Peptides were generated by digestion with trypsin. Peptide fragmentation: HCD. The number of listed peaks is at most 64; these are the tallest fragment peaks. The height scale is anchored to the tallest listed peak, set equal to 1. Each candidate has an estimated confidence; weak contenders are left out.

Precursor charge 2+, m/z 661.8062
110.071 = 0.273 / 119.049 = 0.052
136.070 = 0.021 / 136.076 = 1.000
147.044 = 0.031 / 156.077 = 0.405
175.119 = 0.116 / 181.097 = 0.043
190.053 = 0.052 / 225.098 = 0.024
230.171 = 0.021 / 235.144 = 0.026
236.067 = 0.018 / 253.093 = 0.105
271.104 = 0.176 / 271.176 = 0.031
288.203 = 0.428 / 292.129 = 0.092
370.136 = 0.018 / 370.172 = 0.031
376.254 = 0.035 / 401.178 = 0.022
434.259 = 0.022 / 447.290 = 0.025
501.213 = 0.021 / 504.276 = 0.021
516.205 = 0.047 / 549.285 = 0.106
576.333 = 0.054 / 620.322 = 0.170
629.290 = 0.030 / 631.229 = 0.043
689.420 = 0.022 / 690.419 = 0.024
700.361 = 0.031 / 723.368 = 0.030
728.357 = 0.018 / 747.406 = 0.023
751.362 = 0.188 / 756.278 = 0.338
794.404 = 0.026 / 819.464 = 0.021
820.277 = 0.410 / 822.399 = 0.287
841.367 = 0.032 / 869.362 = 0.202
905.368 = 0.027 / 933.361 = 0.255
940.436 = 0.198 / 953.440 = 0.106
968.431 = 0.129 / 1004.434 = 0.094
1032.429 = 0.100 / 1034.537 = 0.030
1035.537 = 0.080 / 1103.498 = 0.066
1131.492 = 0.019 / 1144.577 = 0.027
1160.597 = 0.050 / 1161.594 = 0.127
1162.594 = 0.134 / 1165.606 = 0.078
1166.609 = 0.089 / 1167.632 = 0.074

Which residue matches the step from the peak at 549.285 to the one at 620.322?
The match is alanine (A): gap 71.037, residue mass 71.037.

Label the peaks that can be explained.
| m/z | ion |
|---|---|
| 156.08 | y1 |
| 271.10 | y2 |
| 370.17 | y3 |
| 501.21 | y4 |
| 434.26 | b1 |
| 549.29 | b2 |
| 620.32 | b3 |
| 751.36 | b4 |
| 822.40 | b5 |
| 953.44 | b6 |
| 253.09 | y2-H2O |
| 723.37 | a4 |
| 794.40 | a5 |
| 110.07 | immonium H |

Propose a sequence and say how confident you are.
* (+304.21)-EDAMAMVDH, 0.99